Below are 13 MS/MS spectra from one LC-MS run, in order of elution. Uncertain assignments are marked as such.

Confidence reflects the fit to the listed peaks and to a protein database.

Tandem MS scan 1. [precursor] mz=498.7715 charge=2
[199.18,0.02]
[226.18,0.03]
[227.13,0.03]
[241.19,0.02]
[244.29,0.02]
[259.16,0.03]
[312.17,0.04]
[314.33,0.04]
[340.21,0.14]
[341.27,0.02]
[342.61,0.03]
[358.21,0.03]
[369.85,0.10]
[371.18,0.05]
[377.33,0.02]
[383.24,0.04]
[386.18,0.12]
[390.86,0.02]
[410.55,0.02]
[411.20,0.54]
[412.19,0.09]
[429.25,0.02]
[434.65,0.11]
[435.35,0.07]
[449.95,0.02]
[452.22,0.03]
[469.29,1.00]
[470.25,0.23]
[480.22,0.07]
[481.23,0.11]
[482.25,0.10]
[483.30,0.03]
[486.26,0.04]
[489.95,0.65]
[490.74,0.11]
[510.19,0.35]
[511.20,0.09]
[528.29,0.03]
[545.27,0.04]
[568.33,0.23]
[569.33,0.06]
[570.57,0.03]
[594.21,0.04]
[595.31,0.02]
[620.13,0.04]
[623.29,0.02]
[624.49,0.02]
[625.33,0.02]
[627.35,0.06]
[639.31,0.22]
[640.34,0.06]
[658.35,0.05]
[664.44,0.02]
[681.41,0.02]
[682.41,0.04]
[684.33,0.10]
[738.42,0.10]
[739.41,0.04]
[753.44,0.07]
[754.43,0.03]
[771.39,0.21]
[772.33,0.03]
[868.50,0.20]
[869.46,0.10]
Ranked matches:
- GAWPGRAGPK	likely
- GAPWGRAGPK	unlikely
These differ by one swap of neighbours.
Fragment ions, taking the likeliest candidate:
226.18	y(2)-H2O+
227.13	y(2)-NH3+
244.29	y(2)+
434.65	y(8)++
469.29	b(5)+
470.25	b(5)+ isotope
489.95	prec-H2O++
528.29	y(5)+
568.33	y(6)-NH3+
569.33	y(6)-NH3+ isotope
625.33	b(6)+
682.41	y(7)+
753.44	b(8)+
754.43	b(8)+ isotope
868.50	y(8)+
869.46	y(8)+ isotope

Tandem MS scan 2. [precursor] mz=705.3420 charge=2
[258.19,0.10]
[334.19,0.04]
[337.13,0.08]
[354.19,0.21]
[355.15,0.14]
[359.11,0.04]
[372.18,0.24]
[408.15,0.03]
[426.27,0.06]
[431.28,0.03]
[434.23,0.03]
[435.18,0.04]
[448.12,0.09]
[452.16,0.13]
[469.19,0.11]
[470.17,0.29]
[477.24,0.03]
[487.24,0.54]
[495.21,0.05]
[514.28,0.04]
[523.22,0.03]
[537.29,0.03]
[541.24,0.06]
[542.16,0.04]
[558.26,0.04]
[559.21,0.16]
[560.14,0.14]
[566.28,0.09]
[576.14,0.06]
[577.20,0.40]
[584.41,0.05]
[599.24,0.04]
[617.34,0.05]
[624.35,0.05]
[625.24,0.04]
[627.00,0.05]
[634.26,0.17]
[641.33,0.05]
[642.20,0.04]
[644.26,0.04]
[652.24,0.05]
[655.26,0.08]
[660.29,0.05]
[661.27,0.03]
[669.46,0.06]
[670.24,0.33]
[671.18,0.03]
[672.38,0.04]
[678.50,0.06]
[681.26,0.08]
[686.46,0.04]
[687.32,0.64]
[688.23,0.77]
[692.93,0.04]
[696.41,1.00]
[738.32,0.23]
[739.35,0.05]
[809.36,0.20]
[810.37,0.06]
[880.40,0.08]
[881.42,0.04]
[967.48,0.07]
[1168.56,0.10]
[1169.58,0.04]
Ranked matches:
- QLGGSSAAGGSSFGAR	confident
Modifications: none
Matched intensity: 28%
Bonds covered: 9 of 15
Fragment ions:
426.27	b(5)-NH3+
537.29	y(5)+
624.35	y(6)+
641.33	y(15)++
644.26	a(8)+
655.26	b(8)-NH3+
672.38	b(8)+
681.26	y(7)+
696.41	prec-H2O++
738.32	y(8)+
739.35	y(8)+ isotope
809.36	y(9)+
810.37	y(9)+ isotope
880.40	y(10)+
881.42	y(10)+ isotope
967.48	y(11)+
1168.56	y(14)+
1169.58	y(14)+ isotope

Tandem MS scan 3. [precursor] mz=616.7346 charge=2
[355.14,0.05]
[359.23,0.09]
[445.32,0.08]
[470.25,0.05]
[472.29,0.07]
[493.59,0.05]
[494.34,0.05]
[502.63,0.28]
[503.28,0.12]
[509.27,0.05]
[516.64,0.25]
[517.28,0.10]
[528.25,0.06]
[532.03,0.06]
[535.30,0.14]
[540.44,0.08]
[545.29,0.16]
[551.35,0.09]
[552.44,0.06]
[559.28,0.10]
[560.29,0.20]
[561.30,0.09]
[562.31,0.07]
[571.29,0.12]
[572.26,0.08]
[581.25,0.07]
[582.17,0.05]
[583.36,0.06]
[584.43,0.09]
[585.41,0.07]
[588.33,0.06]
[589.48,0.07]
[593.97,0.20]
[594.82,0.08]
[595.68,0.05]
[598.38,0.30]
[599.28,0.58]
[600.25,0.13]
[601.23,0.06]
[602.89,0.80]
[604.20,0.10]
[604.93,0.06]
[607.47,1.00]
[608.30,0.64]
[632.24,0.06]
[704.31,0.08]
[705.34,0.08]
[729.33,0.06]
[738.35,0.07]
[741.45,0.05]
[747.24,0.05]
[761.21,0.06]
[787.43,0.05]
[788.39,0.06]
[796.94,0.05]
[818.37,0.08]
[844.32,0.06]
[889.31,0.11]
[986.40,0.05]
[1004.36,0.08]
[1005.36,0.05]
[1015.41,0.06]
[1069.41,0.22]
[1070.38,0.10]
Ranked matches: unknown

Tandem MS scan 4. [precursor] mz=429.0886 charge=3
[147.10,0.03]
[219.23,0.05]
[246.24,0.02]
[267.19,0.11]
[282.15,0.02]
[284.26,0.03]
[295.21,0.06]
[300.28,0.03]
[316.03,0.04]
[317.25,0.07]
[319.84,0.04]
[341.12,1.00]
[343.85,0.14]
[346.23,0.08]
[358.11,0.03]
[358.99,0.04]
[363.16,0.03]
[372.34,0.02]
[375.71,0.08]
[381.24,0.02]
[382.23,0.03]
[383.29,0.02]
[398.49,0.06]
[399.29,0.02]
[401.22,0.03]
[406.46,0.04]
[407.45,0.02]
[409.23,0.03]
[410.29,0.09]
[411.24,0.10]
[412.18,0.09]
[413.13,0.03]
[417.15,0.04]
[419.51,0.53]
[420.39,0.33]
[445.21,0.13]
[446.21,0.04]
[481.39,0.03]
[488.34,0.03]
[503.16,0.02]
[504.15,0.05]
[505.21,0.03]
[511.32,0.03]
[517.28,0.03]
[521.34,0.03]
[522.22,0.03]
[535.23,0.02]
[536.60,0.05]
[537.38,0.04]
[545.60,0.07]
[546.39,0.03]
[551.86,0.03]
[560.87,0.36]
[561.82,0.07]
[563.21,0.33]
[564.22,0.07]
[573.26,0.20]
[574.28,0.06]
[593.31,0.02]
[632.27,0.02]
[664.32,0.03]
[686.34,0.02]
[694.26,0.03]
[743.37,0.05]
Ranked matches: no reliable match

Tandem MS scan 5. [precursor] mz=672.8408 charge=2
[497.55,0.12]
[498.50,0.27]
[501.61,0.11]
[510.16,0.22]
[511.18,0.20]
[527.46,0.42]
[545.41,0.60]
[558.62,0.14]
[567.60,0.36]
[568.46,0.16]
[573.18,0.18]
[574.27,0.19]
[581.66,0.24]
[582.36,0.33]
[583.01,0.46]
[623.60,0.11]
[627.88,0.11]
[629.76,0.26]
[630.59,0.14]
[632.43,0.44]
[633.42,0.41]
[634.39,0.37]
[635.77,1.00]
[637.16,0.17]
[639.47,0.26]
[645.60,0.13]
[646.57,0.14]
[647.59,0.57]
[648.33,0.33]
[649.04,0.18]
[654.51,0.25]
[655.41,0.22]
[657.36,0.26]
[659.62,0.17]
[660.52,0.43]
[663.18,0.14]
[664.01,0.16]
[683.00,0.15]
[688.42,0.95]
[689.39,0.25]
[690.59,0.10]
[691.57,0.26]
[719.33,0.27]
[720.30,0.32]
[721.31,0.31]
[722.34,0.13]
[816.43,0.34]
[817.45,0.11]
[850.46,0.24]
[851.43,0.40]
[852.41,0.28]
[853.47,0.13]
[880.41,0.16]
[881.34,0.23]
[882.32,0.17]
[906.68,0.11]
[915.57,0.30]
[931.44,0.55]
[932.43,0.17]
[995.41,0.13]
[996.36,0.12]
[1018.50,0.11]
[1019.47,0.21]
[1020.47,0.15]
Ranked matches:
- LSGGVDGAPSETVR	possible
Fragment ions:
657.36	b(8)+
664.01	prec-H2O++
688.42	y(6)+
689.39	y(6)+ isotope
816.43	y(8)+
817.45	y(8)+ isotope
931.44	y(9)+
932.43	y(9)+ isotope

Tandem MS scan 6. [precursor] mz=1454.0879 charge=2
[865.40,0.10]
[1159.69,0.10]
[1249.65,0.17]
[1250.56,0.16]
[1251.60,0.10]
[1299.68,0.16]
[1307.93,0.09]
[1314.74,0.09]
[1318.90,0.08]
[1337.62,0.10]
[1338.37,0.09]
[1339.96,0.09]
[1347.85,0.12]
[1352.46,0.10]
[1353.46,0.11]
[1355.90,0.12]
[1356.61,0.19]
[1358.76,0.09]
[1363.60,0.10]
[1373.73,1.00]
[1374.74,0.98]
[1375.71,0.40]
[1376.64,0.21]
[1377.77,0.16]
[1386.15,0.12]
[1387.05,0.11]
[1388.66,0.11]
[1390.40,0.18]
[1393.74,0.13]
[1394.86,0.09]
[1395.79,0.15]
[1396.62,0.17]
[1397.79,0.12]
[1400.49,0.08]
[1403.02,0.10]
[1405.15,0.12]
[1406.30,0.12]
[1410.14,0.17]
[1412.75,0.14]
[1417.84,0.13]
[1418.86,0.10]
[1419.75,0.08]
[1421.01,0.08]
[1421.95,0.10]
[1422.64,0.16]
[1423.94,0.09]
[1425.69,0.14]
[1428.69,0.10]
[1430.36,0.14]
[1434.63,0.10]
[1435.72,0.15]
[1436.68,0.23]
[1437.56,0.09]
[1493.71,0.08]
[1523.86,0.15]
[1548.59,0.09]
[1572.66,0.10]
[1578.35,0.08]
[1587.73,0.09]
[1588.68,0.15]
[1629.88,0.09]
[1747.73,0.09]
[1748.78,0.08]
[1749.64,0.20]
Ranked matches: none found

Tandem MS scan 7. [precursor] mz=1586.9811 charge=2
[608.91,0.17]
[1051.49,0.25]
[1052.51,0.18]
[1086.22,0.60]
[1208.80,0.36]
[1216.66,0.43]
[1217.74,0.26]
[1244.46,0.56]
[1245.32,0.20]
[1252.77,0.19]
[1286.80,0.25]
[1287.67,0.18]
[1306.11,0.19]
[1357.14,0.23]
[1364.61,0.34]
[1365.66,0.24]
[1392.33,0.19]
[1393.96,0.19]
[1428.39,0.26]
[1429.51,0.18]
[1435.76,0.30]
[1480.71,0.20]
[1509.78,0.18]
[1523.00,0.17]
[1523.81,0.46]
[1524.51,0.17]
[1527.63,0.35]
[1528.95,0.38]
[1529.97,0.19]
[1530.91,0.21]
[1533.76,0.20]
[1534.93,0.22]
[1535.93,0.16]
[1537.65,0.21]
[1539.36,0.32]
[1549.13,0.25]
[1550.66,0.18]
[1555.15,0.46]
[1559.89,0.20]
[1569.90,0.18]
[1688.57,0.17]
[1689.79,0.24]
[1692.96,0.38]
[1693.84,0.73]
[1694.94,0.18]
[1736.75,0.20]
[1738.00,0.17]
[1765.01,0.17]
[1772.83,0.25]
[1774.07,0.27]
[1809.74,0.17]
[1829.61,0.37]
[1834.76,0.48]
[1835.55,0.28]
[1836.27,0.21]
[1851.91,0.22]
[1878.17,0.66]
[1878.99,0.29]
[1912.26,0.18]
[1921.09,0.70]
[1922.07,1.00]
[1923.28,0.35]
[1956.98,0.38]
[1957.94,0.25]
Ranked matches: unknown

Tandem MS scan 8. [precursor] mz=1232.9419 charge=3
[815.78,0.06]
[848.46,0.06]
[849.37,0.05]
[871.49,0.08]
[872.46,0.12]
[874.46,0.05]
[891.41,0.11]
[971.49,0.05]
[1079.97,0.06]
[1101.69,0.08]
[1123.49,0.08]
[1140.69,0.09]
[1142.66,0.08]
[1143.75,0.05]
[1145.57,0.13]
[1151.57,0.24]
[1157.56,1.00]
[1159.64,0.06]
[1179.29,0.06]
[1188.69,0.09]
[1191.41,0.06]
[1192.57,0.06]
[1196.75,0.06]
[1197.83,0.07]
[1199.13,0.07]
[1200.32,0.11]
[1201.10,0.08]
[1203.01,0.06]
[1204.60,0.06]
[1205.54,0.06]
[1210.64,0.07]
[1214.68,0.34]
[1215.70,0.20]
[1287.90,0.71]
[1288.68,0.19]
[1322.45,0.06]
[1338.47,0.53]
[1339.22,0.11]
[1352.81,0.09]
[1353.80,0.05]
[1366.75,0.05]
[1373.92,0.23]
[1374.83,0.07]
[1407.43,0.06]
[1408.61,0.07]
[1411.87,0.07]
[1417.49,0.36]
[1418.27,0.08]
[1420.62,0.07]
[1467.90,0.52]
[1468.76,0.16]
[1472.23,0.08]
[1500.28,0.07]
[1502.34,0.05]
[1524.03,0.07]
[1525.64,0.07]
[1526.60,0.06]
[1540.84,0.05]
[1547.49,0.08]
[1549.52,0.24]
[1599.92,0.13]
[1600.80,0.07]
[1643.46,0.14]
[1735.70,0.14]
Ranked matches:
- LNPSSTYTSATPMSAEVINTDDVSLATFTEHLKR	probable
Modifications: none
Matched intensity: 48%
Bonds covered: 9 of 33
Fragment ions:
1123.49	b(11)+
1157.56	y(32)+++
1287.90	y(23)++
1338.47	y(24)++
1373.92	y(25)++
1417.49	y(26)++
1420.62	b(14)-H2O+
1467.90	y(27)++
1549.52	y(28)++
1599.92	y(29)++
1643.46	y(30)++
1735.70	y(32)++

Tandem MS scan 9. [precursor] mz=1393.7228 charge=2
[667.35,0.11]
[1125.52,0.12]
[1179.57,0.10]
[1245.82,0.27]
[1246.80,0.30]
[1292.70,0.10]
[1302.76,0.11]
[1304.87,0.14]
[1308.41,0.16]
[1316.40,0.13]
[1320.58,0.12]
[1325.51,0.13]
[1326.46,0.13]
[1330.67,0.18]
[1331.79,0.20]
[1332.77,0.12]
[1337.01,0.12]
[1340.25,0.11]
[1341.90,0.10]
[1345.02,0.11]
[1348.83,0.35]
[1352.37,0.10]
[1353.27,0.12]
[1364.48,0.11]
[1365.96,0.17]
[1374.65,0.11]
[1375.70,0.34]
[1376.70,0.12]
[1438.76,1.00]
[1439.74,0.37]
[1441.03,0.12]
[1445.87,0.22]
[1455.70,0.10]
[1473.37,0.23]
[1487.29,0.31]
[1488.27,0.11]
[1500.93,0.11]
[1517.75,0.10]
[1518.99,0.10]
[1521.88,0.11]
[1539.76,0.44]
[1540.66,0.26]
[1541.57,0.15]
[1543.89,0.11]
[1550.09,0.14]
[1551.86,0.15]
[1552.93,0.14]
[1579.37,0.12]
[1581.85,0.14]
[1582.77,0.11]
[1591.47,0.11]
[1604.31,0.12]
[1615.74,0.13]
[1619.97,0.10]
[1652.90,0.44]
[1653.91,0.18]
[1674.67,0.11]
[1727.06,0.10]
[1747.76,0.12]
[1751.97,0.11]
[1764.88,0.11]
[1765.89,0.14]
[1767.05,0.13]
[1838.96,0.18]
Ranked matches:
- LPDNINLPASVTLPFGC[+57.0215]FEQALELK	probable
Modifications: carbamidomethylation on C17
Matched intensity: 33%
Bonds covered: 7 of 24
Fragment ions:
667.35	b(6)+
1331.79	b(13)-NH3+
1332.77	b(13)-NH3+ isotope
1348.83	b(13)+
1438.76	y(12)+
1439.74	y(12)+ isotope
1445.87	b(14)+
1551.86	y(13)+
1552.93	y(13)+ isotope
1652.90	y(14)+
1653.91	y(14)+ isotope
1751.97	y(15)+
1838.96	y(16)+

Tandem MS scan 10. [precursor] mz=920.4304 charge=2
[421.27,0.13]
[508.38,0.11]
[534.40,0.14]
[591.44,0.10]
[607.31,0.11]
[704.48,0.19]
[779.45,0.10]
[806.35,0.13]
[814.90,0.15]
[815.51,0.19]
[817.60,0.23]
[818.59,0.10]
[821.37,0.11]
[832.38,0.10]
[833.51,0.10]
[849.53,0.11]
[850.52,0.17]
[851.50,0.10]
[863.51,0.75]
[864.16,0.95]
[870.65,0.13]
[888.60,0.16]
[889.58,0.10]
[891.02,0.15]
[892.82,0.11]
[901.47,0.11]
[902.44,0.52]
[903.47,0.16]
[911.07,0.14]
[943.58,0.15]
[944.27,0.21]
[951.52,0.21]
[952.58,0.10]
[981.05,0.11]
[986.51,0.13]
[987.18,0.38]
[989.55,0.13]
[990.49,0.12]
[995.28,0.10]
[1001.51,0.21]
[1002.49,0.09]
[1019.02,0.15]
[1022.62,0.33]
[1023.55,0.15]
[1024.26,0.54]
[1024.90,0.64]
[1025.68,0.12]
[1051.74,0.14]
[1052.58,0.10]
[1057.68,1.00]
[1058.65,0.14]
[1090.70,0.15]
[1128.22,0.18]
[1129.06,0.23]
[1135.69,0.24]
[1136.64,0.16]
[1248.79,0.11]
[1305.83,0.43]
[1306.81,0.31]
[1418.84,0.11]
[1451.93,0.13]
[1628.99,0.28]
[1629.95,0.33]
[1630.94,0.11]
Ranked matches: unidentified

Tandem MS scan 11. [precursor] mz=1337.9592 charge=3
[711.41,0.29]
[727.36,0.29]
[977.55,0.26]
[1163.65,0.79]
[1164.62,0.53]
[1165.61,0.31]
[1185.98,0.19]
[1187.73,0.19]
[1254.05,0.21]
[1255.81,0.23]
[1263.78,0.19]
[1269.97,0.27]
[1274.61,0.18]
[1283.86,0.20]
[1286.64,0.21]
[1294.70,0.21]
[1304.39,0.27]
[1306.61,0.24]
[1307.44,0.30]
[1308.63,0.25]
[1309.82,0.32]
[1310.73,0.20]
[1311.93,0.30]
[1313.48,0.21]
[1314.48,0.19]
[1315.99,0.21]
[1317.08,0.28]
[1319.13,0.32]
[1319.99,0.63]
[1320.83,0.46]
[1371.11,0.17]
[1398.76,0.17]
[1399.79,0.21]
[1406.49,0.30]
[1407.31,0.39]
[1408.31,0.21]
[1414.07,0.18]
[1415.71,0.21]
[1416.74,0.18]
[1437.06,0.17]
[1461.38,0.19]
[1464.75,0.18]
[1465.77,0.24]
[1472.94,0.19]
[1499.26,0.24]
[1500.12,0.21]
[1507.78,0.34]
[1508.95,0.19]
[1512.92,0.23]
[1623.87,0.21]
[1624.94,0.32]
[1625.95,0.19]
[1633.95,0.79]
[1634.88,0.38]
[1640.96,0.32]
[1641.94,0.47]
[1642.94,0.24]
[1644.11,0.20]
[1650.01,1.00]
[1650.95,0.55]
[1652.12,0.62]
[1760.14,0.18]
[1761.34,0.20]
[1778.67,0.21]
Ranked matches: unknown

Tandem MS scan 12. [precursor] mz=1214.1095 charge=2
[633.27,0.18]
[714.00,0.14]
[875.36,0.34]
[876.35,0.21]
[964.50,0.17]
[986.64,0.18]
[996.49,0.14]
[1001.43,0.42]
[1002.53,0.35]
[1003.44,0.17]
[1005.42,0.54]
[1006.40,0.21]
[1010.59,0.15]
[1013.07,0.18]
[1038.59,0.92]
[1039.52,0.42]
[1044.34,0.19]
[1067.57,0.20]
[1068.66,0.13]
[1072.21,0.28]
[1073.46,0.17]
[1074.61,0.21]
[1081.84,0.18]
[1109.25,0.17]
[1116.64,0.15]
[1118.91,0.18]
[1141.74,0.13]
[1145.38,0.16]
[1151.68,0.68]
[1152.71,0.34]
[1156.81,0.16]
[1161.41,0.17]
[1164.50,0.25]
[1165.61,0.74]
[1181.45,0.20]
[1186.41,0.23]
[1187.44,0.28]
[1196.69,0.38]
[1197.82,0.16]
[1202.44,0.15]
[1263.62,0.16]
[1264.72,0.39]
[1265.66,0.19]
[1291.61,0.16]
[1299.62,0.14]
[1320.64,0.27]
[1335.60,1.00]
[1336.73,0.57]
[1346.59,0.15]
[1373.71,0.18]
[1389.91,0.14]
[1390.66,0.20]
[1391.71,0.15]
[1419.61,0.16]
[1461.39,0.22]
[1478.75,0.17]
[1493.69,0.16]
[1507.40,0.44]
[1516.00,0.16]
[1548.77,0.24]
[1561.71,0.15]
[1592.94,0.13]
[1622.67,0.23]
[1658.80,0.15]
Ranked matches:
- LC[+57.0215]SLDSETSVALLYEITATANR	probable
Modifications: carbamidomethylation on C2
Matched intensity: 34%
Bonds covered: 7 of 21
Fragment ions:
633.27	y(6)+
875.36	y(8)+
876.35	y(8)+ isotope
1038.59	y(9)+
1039.52	y(9)+ isotope
1145.38	b(11)-H2O+
1151.68	y(10)+
1152.71	y(10)+ isotope
1264.72	y(11)+
1265.66	y(11)+ isotope
1335.60	y(12)+
1336.73	y(12)+ isotope
1622.67	y(15)+

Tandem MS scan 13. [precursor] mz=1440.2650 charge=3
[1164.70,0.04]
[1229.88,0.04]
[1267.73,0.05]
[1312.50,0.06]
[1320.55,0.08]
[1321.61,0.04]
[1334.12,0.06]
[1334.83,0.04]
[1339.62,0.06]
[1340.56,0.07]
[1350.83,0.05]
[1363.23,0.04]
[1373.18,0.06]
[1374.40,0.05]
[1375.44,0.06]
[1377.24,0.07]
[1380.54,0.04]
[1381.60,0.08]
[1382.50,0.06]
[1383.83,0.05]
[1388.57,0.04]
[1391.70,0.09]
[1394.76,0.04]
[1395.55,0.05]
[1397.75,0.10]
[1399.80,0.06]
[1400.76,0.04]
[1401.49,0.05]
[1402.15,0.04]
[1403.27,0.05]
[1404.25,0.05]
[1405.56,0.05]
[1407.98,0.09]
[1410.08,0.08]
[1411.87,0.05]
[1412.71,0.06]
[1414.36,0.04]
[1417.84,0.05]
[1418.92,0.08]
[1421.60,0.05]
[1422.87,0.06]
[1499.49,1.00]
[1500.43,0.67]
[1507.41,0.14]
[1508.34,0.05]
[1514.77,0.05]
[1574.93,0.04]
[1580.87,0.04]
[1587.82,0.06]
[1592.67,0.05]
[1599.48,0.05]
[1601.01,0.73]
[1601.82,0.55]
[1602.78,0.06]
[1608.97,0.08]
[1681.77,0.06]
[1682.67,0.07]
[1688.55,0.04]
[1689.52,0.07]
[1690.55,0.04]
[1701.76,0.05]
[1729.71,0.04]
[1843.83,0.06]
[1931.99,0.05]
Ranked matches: not identified

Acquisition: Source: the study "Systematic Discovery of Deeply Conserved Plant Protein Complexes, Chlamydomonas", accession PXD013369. The sample material stems from Chlamydomonas reinhardtii. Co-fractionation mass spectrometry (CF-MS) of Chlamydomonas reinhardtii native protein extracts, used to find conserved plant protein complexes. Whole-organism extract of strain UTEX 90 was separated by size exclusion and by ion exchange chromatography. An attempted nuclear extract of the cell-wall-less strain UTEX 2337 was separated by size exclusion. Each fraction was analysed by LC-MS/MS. Recorded for this sample: run type: fraction series; material: whole cells; fraction: 50. The proteins were cleaved with trypsin. Tandem mass spectra were obtained by CID. Fragment masses are of low resolution, good to about 0.5 m/z.